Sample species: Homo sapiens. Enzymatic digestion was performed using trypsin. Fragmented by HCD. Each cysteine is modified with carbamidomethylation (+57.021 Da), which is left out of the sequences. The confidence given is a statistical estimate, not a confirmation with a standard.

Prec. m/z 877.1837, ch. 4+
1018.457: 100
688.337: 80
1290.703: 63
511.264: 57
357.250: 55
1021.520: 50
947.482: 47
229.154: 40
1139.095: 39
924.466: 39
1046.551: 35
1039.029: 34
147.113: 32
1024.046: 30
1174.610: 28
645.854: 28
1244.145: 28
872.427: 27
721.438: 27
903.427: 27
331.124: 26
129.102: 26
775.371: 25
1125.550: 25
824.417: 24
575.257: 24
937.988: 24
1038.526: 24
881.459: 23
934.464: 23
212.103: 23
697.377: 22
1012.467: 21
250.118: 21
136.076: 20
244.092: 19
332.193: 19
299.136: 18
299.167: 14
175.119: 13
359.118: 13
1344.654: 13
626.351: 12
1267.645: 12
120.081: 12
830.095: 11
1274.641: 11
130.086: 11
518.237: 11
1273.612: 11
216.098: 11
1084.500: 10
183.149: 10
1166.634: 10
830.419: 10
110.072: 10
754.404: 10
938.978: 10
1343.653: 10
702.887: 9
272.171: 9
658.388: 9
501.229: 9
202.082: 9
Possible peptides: {"(+42.01)-GQYQGLSQDPNSLSNLDQDLPNNMIHQVPIK": 0.90}
Mods: acetylation on the N-terminus
Elemental formula: C150H237N43O52S
Precursor error: +3.2 ppm
Interpreted peaks:
1018.457: 100 n/a
688.337: 80 n/a
1290.703: 63 y11
511.264: 57 n/a
357.250: 55 y3
1021.520: 50 n/a
947.482: 47 n/a
229.154: 40 n/a
1139.095: 39 n/a
924.466: 39 n/a
1046.551: 35 n/a
1039.029: 34 y18(2+) M+1
147.113: 32 y1
1024.046: 30 n/a
1174.610: 28 n/a
645.854: 28 y11(2+)
1244.145: 28 y22(2+)
872.427: 27 n/a
721.438: 27 y6
903.427: 27 n/a
331.124: 26 int SQD
129.102: 26 y1-H2O
775.371: 25 n/a
1125.550: 25 n/a
824.417: 24 n/a
575.257: 24 n/a
937.988: 24 y16(2+)
1038.526: 24 y18(2+)
881.459: 23 y15(2+)
934.464: 23 n/a
212.103: 23 n/a
697.377: 22 n/a
1012.467: 21 n/a
250.118: 21 n/a
136.076: 20 Imm-Y
244.092: 19 n/a
332.193: 19 n/a
299.136: 18 int PNS
299.167: 14 n/a
175.119: 13 n/a
359.118: 13 int DQD
1344.654: 13 n/a
626.351: 12 n/a
1267.645: 12 n/a
120.081: 12 n/a
830.095: 11 n/a
1274.641: 11 n/a
130.086: 11 y1-NH3
518.237: 11 n/a
1273.612: 11 n/a
216.098: 11 n/a
1084.500: 10 n/a
183.149: 10 n/a
1166.634: 10 n/a
830.419: 10 n/a
110.072: 10 Imm-H
754.404: 10 n/a
938.978: 10 n/a
1343.653: 10 n/a
702.887: 9 n/a
272.171: 9 n/a
658.388: 9 n/a
501.229: 9 n/a
202.082: 9 n/a